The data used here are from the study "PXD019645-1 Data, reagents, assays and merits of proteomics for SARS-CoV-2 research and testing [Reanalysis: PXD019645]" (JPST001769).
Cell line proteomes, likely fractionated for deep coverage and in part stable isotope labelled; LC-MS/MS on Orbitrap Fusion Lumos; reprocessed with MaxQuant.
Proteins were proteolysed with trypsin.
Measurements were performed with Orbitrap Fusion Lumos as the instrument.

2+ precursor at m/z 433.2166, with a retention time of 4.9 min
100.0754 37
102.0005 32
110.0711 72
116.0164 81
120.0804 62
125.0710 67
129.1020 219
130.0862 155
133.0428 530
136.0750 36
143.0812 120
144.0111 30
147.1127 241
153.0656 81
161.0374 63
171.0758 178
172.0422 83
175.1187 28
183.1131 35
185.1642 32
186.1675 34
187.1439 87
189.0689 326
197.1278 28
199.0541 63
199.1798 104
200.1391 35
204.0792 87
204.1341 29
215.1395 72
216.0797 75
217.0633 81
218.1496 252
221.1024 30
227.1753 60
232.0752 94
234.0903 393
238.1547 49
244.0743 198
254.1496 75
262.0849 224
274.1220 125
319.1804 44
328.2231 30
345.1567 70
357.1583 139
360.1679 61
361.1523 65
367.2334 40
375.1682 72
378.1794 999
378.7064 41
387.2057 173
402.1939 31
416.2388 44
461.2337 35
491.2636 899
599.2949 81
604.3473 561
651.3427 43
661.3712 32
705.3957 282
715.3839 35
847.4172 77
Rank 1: TLC[+57.0215]LAC[+57.0215]K
Confidence in the match: 75%
Could also be: TLC[+57.0215]LC[+57.0215]AK, 10%
Precursor neutral mass: 864.419 Da
Ions assigned (first sequence):
129.1020 y1-H2O
130.0862 y1-NH3
133.0428 immonium C(cam)
147.1127 y1
187.1439 a2
197.1278 b2-H2O
215.1395 b2
345.1567 internal C[+57.0215]LA
357.1583 b3-H2O
360.1679 y3-H2O
361.1523 y3-NH3
375.1682 b3
378.1794 y3
387.2057 internal LC[+57.0215]L
491.2636 y4